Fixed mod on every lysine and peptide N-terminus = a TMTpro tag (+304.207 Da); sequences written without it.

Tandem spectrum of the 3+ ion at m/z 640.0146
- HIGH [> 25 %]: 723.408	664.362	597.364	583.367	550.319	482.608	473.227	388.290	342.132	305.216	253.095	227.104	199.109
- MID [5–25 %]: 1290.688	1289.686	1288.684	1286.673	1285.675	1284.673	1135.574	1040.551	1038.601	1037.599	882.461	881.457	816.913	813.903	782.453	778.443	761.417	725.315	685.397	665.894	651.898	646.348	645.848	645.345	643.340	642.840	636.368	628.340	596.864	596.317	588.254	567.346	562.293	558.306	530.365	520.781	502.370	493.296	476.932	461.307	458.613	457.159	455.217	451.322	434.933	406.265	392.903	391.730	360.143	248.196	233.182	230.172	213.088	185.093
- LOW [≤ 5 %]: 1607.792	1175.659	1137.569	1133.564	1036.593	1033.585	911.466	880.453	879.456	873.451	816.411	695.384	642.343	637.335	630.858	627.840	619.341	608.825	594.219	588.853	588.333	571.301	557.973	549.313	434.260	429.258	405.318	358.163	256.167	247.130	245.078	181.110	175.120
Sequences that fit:
1. TSGNPKHDPEDL | firm
Mods: only the fixed ones
Error: +6.8 ppm
Intensity explained: 44%
Cleavages seen: 9 of 11
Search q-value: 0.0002
Ion assignments: 247.130 (y2), 305.216 (whole tag), 342.132 (int DPE), 358.163 (y3-H2O), 406.265 (b1), 455.217 (y4-H2O), 457.159 (int DPED), 473.227 (y4), 493.296 (b2), 550.319 (b3), 588.254 (y5), 588.853 (b6-NH3++), 597.364 (b6++), 627.840 (y8++), 636.368 (a4), 646.348 (b4-H2O), 664.362 (b4), 665.894 (b7++), 685.397 (int KHD), 723.408 (b8++), 725.315 (y6), 761.417 (b5), 782.453 (int PKHD)

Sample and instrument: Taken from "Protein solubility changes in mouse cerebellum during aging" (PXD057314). Sample from Mus musculus. Sample details: run type: fraction series; material: cerebellum; fraction: 54. The proteins underwent trypsin digestion. Instrument used: Orbitrap Exploris 480. Fragmentation used: HCD.